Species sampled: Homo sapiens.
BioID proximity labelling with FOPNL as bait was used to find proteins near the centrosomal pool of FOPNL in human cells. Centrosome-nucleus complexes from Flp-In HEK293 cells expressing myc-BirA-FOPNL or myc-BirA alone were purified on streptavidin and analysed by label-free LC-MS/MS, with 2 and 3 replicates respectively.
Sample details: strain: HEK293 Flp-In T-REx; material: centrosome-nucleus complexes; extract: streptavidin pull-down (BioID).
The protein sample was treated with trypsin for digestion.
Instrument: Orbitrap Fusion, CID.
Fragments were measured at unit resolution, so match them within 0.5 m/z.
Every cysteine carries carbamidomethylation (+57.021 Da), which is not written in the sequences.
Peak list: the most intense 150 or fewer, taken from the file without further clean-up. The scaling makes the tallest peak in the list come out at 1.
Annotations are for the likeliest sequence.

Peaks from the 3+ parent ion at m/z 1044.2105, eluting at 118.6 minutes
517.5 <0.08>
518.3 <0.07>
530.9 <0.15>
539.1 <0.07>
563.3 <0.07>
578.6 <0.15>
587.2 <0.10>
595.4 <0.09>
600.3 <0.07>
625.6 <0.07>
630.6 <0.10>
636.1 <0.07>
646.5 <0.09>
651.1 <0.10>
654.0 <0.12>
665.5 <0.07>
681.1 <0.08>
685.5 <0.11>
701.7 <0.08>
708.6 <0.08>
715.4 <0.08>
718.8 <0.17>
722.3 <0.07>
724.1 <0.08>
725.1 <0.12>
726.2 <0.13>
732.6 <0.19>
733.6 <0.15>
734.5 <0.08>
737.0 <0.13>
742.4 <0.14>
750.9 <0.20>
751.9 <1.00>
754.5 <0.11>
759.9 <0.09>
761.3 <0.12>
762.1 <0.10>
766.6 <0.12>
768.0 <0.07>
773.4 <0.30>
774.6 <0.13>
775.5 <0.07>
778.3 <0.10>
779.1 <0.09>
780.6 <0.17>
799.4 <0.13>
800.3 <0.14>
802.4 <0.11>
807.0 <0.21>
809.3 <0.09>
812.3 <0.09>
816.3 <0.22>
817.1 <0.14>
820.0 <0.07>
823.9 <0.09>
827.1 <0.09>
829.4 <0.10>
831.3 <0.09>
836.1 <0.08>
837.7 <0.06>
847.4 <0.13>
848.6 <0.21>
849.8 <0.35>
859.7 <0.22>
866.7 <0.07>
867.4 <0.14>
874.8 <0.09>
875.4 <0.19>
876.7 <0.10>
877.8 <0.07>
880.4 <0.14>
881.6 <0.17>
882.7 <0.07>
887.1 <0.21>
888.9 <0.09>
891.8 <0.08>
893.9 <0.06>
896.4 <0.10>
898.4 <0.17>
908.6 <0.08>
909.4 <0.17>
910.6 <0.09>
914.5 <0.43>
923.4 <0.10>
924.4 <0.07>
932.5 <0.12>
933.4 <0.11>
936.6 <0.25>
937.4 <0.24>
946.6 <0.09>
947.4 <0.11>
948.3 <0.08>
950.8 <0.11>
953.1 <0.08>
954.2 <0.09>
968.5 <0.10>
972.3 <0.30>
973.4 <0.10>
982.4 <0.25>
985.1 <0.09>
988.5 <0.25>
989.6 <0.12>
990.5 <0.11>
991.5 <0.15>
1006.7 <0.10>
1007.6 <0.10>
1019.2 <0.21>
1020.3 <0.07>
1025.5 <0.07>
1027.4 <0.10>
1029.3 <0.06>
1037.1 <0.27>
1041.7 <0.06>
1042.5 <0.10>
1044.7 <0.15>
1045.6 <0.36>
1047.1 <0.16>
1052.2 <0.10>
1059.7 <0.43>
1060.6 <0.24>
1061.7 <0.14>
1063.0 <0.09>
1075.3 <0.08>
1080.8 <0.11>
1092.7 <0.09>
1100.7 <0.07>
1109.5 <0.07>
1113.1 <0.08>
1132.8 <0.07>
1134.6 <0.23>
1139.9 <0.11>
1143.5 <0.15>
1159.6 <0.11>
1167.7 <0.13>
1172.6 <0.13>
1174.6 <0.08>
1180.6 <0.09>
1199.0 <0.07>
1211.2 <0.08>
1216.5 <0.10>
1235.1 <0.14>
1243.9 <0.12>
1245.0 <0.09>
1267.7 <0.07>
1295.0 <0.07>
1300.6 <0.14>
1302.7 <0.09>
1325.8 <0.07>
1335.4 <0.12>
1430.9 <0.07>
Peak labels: 737.0 = b15++ | 773.4 = y7+ | 774.6 = y7+ isotope | 875.4 = b9+ | 988.5 = y9+ | 989.6 = y9+ isotope | 1059.7 = y10+ | 1060.6 = y10+ isotope | 1132.8 = b12+ | 1172.6 = y11+ | 1243.9 = b25++ | 1300.6 = y12+
Candidate: SIPGQFTGSTGVQVLTQEQLANTGAQAWIK
Probability correct: 75%